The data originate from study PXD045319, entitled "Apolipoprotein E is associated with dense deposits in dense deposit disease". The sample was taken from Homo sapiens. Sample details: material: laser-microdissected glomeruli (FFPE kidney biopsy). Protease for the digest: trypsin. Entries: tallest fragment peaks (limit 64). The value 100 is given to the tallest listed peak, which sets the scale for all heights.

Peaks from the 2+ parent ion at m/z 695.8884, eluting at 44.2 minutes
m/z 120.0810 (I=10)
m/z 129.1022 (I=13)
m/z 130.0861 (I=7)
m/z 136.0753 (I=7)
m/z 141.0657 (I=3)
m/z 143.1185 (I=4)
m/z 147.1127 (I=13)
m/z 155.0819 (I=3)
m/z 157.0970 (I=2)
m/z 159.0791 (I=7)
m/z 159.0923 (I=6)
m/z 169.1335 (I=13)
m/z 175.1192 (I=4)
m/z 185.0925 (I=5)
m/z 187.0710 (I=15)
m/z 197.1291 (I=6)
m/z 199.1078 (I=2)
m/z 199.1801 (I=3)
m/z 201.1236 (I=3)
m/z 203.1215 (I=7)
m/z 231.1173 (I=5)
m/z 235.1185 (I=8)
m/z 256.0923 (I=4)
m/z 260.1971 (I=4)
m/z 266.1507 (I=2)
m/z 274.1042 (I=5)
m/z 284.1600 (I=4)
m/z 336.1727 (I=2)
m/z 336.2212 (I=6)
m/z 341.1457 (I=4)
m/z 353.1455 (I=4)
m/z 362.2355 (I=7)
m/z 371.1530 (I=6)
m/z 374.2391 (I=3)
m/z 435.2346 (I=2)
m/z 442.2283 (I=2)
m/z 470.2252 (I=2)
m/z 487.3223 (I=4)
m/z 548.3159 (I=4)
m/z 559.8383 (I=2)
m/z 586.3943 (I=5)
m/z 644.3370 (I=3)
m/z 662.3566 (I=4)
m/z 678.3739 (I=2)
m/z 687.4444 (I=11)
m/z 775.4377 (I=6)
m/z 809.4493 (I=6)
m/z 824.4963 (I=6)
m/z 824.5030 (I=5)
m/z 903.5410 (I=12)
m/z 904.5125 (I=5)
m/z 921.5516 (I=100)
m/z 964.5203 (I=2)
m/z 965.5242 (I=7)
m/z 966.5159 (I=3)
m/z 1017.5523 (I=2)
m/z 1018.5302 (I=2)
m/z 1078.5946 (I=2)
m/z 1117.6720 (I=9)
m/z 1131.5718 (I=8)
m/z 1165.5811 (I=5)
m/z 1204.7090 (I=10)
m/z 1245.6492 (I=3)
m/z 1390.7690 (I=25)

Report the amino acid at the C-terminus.
K, that is, lysine.

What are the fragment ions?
[(921.5516, "y8"), (1390.7690, "parent"), (187.0710, "b2"), (169.1335, "PV-CO internal"), (147.1127, "y1"), (129.1022, "y1-H2O"), (903.5410, "y8-H2O"), (687.4444, "y6"), (1204.7090, "y11"), (1117.6720, "y10"), (235.1185, "PH internal"), (1131.5718, "b11"), (130.0861, "y1-NH3"), (159.0791, "a2"), (371.1530, "b4"), (824.4963, "y7"), (197.1291, "PV internal"), (904.5125, "y8-NH3"), (274.1042, "b3"), (586.3943, "y5"), (185.0925, "SP internal"), (353.1455, "b4-H2O"), (256.0923, "b3-H2O"), (548.3159, "PHTVL internal"), (260.1971, "y2"), (284.1600, "SPV internal"), (487.3223, "y4"), (374.2391, "y3"), (201.1236, "TV internal"), (435.2346, "VPHT internal"), (470.2252, "b5"), (442.2283, "a5"), (1017.5523, "b10"), (266.1507, "SPV-H2O internal"), (157.0970, "SP-CO internal")]

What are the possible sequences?
GESPVPHTVLNLK
Est. probability: 99%